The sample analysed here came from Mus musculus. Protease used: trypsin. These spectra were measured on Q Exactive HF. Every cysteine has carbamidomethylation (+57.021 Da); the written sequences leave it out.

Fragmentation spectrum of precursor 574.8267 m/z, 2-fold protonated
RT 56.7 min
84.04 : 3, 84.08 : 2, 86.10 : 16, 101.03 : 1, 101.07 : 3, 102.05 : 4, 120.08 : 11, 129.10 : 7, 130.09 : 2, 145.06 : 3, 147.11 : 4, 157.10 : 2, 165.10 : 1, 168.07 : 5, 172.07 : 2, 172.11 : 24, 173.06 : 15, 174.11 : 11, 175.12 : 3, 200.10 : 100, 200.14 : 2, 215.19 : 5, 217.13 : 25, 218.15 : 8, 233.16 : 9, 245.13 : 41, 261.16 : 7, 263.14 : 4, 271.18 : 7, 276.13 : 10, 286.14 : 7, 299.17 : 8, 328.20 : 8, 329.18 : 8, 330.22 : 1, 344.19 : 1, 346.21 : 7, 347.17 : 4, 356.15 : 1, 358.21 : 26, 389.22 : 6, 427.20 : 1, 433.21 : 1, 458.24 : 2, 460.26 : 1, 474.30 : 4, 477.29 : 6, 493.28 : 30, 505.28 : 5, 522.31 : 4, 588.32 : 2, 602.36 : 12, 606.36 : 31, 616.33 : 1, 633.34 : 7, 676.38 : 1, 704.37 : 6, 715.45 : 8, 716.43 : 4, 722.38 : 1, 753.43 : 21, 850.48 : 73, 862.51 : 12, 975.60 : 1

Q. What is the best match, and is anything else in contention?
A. [Carbamyl]-GVVPFIFQAK - strong, 85%

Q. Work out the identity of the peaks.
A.
- y1, 147.11
- y2, 218.15
- y3, 346.21
- y4, 493.28
- y5, 606.36
- y6, 753.43
- y7, 850.48
- b1, 101.03
- b2, 200.10
- b3, 299.17
- y1-H2O, 129.10
- y1-NH3, 130.09
- y2-H2O, 200.14
- y3-H2O, 328.20
- y3-NH3, 329.18
- a2, 172.11
- a3, 271.18
- int(PF-CO), 217.13
- int(FI-CO), 233.16
- int(PF), 245.13
- int(FI), 261.16
- int(FQ), 276.13
- int(VPF), 344.19
- int(FQA), 347.17
- int(PFI), 358.21
- int(IFQ), 389.22
- int(IFQA), 460.26
- int(PFIF), 505.28
- int(PFIFQ), 633.34
- int(PFIFQA), 704.37
- imm Q-NH3, 84.04
- imm K-NH3, 84.08
- imm L/I, 86.10
- imm Q, 101.07
- imm F, 120.08

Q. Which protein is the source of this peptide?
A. Collagen alpha-3(VI) chain (Col6a3, E9PWQ3), residues 966 to 975.